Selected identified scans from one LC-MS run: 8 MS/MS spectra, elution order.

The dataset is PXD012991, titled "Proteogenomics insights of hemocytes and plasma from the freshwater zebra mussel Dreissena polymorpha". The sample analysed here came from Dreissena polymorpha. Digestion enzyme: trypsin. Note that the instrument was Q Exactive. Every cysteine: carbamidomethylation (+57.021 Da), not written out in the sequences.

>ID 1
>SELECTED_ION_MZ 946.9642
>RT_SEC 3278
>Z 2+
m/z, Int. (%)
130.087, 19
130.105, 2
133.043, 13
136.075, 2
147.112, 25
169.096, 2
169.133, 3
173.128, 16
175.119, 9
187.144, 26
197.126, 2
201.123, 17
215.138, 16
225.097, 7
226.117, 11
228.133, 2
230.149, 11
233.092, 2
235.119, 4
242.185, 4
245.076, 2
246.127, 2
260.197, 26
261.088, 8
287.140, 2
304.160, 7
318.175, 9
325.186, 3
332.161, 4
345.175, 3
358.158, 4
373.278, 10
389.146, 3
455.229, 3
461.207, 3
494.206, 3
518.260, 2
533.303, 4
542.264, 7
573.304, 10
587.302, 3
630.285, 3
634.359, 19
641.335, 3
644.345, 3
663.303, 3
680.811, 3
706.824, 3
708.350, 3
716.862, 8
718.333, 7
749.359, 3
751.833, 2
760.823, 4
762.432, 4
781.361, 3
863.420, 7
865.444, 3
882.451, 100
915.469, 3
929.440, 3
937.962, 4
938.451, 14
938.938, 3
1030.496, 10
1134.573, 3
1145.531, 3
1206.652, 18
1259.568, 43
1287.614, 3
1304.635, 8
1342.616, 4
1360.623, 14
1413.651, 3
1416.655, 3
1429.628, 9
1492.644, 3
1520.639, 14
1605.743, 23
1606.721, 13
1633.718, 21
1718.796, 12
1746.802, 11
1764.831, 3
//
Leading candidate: SLMEQGLRDNDTCLLK (confidence 0.99)
Monoisotopic mass: 1891.9132 Da; Mass error: +0.4 ppm; Matched intensity: 47%
Assigned peaks: y(1) = 147.11 | y(2) = 260.20 | y(3) = 373.28 | y(4) = 533.30 | y(5) = 634.36 | y(7) = 863.42 | y(9) = 1134.57 | y(12)²⁺ = 716.86 | b(2) = 201.12 | b(3) = 332.16 | b(4) = 461.21 | b(8) = 915.47 | b(9) = 1030.50 | b(11) = 1259.57 | b(11)²⁺ = 630.29 | b(12) = 1360.62 | b(12)²⁺ = 680.81 | b(13) = 1520.64 | b(13)²⁺ = 760.82 | b(14) = 1633.72 | b(15) = 1746.80 | y(1)-NH3 = 130.09 | y(2)-H2O = 242.19 | y(11)-NH3 = 1287.61 | y(12)-NH3²⁺ = 708.35 | b(12)-H2O = 1342.62 | a(2) = 173.13 | a(13) = 1492.64 | parent-H2O²⁺ = 937.96 | parent-NH3²⁺ = 938.45 | ME internal = 261.09 | MEQ internal = 389.15 | imm(C(cam)) = 133.04
Likely interfering peptide: TITKDELFTIEDSHPQVQIVSHNGK, 3+, precursor 946.15. Ions: b(2) = 215.14 | y(3) = 318.18 | y(5) = 542.26 | y(6) = 641.34 | y(11) = 1206.65

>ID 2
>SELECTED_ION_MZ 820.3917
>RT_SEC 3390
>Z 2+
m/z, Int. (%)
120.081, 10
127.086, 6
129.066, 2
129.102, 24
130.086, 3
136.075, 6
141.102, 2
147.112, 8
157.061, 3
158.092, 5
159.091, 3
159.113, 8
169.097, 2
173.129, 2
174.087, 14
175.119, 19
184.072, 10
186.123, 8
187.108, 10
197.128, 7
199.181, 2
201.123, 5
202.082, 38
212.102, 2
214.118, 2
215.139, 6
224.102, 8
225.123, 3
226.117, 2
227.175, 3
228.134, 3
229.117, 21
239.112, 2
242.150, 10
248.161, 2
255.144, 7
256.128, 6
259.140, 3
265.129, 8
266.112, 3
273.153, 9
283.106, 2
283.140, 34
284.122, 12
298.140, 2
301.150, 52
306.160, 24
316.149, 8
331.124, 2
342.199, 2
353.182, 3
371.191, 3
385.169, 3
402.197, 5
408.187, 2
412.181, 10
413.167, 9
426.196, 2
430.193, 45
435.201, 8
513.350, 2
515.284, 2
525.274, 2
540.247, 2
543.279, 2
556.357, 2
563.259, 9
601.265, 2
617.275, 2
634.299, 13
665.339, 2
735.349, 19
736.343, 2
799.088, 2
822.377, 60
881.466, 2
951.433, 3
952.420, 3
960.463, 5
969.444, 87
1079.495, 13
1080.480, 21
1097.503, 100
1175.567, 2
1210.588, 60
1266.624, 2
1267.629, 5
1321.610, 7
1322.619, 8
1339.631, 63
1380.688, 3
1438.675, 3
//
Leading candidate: NSVEIQFSTAQEMR (confidence 0.99)
Monoisotopic mass: 1638.7672 Da; Mass error: +1.0 ppm; Matched intensity: 82%
Assigned peaks: y(1) = 175.12 | y(2) = 306.16 | y(3) = 435.20 | y(4) = 563.26 | y(5) = 634.30 | y(6) = 735.35 | y(7) = 822.38 | y(8) = 969.44 | y(9) = 1097.50 | y(10) = 1210.59 | y(11) = 1339.63 | b(2) = 202.08 | b(3) = 301.15 | b(4) = 430.19 | b(5) = 543.28 | y(1)-NH3 = 158.09 | y(5)-NH3 = 617.28 | y(8)-H2O = 951.43 | y(8)-NH3 = 952.42 | y(9)-H2O = 1079.50 | y(9)-NH3 = 1080.48 | y(9)-H2O²⁺ = 540.25 | y(11)-H2O = 1321.61 | b(2)-H2O = 184.07 | b(3)-H2O = 283.14 | b(3)-NH3 = 284.12 | b(4)-H2O = 412.18 | b(4)-NH3 = 413.17 | a(2) = 174.09 | a(3) = 273.15 | a(4) = 402.20 | a(5) = 515.28 | SV-CO internal = 159.11 | SV-H2O internal = 169.10 | SV internal = 187.11 | VE-CO internal = 201.12 | VE internal = 229.12 | IQ internal = 242.15 | SVE-H2O internal = 298.14 | SVE internal = 316.15 | EIQ-H2O internal = 353.18 | EIQ internal = 371.19 | imm(F) = 120.08 | y(11)-H2O iso1 = 1322.62

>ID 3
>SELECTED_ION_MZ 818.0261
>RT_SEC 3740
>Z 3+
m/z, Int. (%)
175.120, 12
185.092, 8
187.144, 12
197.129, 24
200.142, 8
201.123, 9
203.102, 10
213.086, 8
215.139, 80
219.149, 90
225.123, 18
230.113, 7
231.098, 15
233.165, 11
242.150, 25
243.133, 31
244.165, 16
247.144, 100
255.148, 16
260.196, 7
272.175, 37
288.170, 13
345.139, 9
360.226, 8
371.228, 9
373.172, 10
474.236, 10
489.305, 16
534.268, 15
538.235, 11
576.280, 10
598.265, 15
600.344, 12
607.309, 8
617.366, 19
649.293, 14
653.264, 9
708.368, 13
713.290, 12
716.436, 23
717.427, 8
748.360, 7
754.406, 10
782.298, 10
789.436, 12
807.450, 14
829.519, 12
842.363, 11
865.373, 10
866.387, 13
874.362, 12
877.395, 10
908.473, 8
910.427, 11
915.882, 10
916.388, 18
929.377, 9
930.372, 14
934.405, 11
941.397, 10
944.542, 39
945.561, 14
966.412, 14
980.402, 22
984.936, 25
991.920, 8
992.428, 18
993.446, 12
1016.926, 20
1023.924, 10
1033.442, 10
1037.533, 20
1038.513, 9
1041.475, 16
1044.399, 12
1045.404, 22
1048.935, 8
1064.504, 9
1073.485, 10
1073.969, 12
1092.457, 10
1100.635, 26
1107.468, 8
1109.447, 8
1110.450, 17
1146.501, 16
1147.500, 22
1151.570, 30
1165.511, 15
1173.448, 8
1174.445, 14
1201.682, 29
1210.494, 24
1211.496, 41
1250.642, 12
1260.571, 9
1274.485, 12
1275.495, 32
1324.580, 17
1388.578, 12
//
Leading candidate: ELLTTM(ox)GDRFTDDEVDEM(ox)FR (confidence 0.90)
Monoisotopic mass: 2451.0570 Da; Mass error: -0.2 ppm; Matched intensity: 18%
Assigned peaks: y(1) = 175.12 | y(4) = 598.27 | y(5) = 713.29 | y(7) = 941.40 | y(14)²⁺ = 874.36 | y(17)²⁺ = 1048.94 | b(2) = 243.13 | b(8) = 877.40 | b(17)²⁺ = 992.43 | y(4)-CH4SO = 534.27 | y(5)-CH4SO = 649.29 | y(6)-CH4SO = 748.36 | y(14)-CH4SO²⁺ = 842.36 | y(17)-CH4SO²⁺ = 1016.93 | b(2)-H2O = 225.12 | a(2) = 215.14

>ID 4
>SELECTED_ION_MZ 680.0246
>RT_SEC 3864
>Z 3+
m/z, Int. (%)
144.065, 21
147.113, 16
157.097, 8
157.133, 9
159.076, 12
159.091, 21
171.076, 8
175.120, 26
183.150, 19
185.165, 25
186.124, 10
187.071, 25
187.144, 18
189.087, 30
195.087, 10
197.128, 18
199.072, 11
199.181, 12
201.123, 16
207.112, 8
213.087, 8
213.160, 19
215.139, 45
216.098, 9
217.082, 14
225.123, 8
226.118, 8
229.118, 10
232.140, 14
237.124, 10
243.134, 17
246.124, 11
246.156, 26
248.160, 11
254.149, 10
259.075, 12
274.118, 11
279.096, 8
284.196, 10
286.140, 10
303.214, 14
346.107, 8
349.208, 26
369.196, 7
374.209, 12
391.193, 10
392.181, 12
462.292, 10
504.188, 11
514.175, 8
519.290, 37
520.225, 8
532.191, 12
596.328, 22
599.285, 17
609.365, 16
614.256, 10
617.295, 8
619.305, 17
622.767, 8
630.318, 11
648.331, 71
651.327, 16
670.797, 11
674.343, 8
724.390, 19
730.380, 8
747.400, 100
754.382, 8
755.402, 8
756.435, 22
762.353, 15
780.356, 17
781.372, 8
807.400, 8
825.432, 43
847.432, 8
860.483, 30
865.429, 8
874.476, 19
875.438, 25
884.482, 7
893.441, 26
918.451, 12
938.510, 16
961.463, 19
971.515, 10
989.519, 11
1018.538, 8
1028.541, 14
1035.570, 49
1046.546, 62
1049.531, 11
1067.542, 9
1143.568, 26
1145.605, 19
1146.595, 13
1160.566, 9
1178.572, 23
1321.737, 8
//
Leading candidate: ELMKDYLVGEIVESERK (confidence 0.99)
Monoisotopic mass: 2037.0452 Da; Mass error: +3.3 ppm; Matched intensity: 39%
Assigned peaks: y(1) = 147.11 | y(2) = 303.21 | y(4) = 519.29 | y(5) = 648.33 | y(6) = 747.40 | y(7) = 860.48 | y(8) = 989.52 | y(9) = 1046.55 | y(10) = 1145.61 | b(2) = 243.13 | b(5) = 617.30 | b(6) = 780.36 | b(7) = 893.44 | b(9) = 1049.53 | b(10) = 1178.57 | y(5)-H2O = 630.32 | y(6)-NH3 = 730.38 | y(8)-H2O = 971.52 | y(9)-H2O = 1028.54 | b(2)-H2O = 225.12 | b(5)-H2O = 599.29 | b(6)-H2O = 762.35 | b(7)-H2O = 875.44 | b(10)-H2O = 1160.57 | a(2) = 215.14 | parent-NH3³⁺ = 674.34 | VGE internal = 286.14 | DYL internal = 392.18

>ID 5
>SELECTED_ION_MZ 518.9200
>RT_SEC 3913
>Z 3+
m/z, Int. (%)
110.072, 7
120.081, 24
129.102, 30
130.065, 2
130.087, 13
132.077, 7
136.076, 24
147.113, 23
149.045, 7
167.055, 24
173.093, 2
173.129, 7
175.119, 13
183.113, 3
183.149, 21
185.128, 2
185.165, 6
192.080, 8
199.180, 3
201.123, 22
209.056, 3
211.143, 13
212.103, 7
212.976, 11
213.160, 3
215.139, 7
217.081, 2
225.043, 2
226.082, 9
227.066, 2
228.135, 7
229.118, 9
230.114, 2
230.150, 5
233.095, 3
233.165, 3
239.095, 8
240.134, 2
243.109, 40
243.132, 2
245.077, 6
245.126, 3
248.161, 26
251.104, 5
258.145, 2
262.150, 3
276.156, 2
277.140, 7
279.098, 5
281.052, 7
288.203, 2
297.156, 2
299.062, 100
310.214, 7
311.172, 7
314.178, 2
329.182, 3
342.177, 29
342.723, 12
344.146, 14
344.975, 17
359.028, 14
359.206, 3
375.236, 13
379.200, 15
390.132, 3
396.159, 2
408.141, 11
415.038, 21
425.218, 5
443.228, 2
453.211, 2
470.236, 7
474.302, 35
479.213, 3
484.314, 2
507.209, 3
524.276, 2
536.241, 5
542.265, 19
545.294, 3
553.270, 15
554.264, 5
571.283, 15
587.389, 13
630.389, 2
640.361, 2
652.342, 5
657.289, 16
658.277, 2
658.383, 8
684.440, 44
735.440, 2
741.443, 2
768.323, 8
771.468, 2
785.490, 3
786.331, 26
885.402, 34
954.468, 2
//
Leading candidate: NQVQTVVEDYMTK (confidence 0.99)
Monoisotopic mass: 1553.7396 Da; Mass error: -0.9 ppm; Matched intensity: 39%
Assigned peaks: y(1) = 147.11 | y(2) = 248.16 | y(3) = 379.20 | y(4) = 542.27 | y(5) = 657.29 | y(6) = 786.33 | y(7) = 885.40 | b(2) = 243.11 | b(3) = 342.18 | b(4) = 470.24 | b(5) = 571.28 | y(1)-H2O = 129.10 | y(1)-NH3 = 130.09 | y(2)-H2O = 230.15 | y(6)-H2O = 768.32 | b(2)-NH3 = 226.08 | b(4)-NH3 = 453.21 | b(5)-H2O = 553.27 | b(6)-H2O = 652.34 | VQT-H2O internal = 311.17 | VQT internal = 329.18 | VED internal = 344.15 | EDY-H2O internal = 390.13 | YMT internal = 396.16 | EDY internal = 408.14 | VEDY internal = 507.21 | imm(Y) = 136.08
Likely interfering peptide: SSKELLLTPIVISR, 3+, precursor 519.32. Ions: y(1) = 175.12 | y(2) = 262.15 | y(3) = 375.24 | y(4) = 474.30 | b(5) = 545.29 | y(5) = 587.39 | y(6) = 684.44 | y(7) = 785.49

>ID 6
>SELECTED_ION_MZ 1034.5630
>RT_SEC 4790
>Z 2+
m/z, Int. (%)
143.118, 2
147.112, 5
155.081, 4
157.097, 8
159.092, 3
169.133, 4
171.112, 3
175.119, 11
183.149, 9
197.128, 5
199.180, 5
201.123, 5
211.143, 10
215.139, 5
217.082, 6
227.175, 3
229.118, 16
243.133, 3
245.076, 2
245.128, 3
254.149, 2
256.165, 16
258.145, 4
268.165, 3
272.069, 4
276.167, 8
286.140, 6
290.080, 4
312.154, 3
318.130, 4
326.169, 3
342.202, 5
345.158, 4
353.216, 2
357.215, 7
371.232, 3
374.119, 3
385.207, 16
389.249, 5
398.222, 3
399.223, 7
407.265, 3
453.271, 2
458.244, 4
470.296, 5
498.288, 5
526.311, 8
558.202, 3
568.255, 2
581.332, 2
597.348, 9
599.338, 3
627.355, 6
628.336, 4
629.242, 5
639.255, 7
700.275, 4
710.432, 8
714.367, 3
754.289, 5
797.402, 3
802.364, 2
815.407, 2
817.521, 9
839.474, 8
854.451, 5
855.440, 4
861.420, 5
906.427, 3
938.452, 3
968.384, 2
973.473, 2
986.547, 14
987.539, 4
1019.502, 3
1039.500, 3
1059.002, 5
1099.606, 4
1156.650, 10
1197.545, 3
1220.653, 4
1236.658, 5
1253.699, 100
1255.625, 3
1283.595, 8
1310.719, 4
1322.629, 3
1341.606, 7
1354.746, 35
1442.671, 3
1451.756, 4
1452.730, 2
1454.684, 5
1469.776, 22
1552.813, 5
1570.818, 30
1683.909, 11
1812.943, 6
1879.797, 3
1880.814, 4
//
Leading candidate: GVVELTDTPGLFELAHLTR (confidence 0.90)
Monoisotopic mass: 2067.1001 Da; Mass error: +5.5 ppm; Matched intensity: 65%
Assigned peaks: y(1) = 175.12 | y(2) = 276.17 | y(3) = 389.25 | y(4) = 526.31 | y(5) = 597.35 | y(6) = 710.43 | y(7) = 839.47 | y(8) = 986.55 | y(10) = 1156.65 | y(11) = 1253.70 | y(11)²⁺ = 627.36 | y(12) = 1354.75 | y(13) = 1469.78 | y(14) = 1570.82 | y(15) = 1683.91 | y(16) = 1812.94 | b(2) = 157.10 | b(3) = 256.17 | b(4) = 385.21 | b(5) = 498.29 | b(6) = 599.34 | b(7) = 714.37 | b(8) = 815.41 | y(11)-NH3 = 1236.66 | y(13)-H2O = 1451.76 | y(13)-NH3 = 1452.73 | y(14)-H2O = 1552.81 | b(6)-H2O = 581.33 | b(8)-H2O = 797.40 | a(4) = 357.22 | a(5) = 470.30 | GL-CO internal = 143.12 | PG internal = 155.08 | GL internal = 171.11 | LT-H2O internal = 197.13 | VE-CO internal = 201.12 | LT internal = 215.14 | TD internal = 217.08 | VE internal = 229.12 | EL internal = 243.13 | PGL internal = 268.17 | TDT internal = 318.13 | VEL internal = 342.20

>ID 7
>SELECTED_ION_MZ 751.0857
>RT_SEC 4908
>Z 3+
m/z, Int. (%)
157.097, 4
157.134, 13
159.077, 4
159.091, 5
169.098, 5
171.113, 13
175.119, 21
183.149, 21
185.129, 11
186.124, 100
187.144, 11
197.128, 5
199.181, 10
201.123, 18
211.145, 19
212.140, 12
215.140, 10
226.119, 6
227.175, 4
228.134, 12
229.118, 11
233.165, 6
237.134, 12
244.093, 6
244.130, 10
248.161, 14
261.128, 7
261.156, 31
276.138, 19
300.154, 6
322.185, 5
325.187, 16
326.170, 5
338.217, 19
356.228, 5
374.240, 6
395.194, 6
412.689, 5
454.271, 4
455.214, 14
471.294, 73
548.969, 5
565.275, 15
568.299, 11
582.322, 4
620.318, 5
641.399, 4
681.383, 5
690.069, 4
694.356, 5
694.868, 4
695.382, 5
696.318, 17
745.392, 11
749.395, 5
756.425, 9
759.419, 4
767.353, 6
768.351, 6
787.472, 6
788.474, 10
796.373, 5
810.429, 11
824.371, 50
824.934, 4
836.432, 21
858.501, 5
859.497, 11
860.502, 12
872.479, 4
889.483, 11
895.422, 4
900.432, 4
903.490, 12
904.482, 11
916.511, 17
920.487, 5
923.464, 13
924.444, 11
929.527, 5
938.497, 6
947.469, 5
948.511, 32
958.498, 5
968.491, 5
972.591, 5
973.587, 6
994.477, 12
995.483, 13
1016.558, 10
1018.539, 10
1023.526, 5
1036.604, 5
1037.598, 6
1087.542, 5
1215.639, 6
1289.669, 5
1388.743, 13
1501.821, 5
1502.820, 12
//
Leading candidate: GLGKPLEDILKEVHDVIM(ox)KT (confidence 0.90)
Monoisotopic mass: 2250.2294 Da; Mass error: +2.6 ppm; Matched intensity: 15%
Assigned peaks: y(2) = 248.16 | y(3) = 395.19 | y(8) = 958.50 | y(9) = 1087.54 | y(10) = 1215.64 | y(16)²⁺ = 948.51 | b(2) = 171.11 | b(3) = 228.13 | b(4) = 356.23 | b(8) = 810.43 | b(10) = 1036.60 | b(16)²⁺ = 872.48 | y(16)-CH4SO²⁺ = 916.51 | b(4)-H2O = 338.22 | b(14)-H2O²⁺ = 756.43 | b(10) iso1 = 1037.60

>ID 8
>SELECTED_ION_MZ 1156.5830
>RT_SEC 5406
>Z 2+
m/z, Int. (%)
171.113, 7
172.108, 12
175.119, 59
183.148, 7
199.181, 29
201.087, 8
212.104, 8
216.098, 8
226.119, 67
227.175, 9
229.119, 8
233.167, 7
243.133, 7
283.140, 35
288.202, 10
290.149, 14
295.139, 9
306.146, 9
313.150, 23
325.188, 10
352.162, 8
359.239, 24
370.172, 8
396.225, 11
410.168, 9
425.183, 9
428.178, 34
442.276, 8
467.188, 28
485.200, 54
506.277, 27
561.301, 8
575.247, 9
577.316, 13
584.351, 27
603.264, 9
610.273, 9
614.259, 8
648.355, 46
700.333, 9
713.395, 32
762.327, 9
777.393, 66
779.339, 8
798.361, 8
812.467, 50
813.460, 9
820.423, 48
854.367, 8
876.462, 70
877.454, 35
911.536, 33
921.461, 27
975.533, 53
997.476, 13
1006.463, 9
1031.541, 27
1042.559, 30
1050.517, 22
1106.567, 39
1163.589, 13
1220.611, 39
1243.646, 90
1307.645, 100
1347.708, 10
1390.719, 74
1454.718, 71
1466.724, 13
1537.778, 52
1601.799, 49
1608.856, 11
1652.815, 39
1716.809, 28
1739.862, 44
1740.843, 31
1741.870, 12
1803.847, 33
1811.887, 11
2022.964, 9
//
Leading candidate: IIGPQSDFFSNMVVEAAM(ox)AIR (confidence 0.90)
Monoisotopic mass: 2311.1341 Da; Mass error: +7.5 ppm; Matched intensity: 65%
Assigned peaks: y(1) = 175.12 | y(2) = 288.20 | y(3) = 359.24 | y(4) = 506.28 | y(5) = 577.32 | y(6) = 648.36 | y(7) = 777.39 | y(8) = 876.46 | y(9) = 975.53 | y(10) = 1106.57 | y(11) = 1220.61 | y(12) = 1307.65 | y(13) = 1454.72 | y(14) = 1601.80 | y(15) = 1716.81 | y(16) = 1803.85 | b(2) = 227.18 | y(4)-CH4SO = 442.28 | y(6)-CH4SO = 584.35 | y(7)-CH4SO = 713.40 | y(8)-CH4SO = 812.47 | y(9)-CH4SO = 911.54 | y(12)-CH4SO = 1243.65 | y(13)-CH4SO = 1390.72 | y(14)-CH4SO = 1537.78 | y(15)-CH4SO = 1652.82 | y(18)-NH3²⁺ = 1006.46 | a(2) = 199.18 | GPQ internal = 283.14 | PQS-H2O internal = 295.14 | PQS internal = 313.15 | GPQS internal = 370.17 | IGPQ internal = 396.23 | DFF internal = 410.17 | PQSD internal = 428.18 | PQSDF internal = 575.25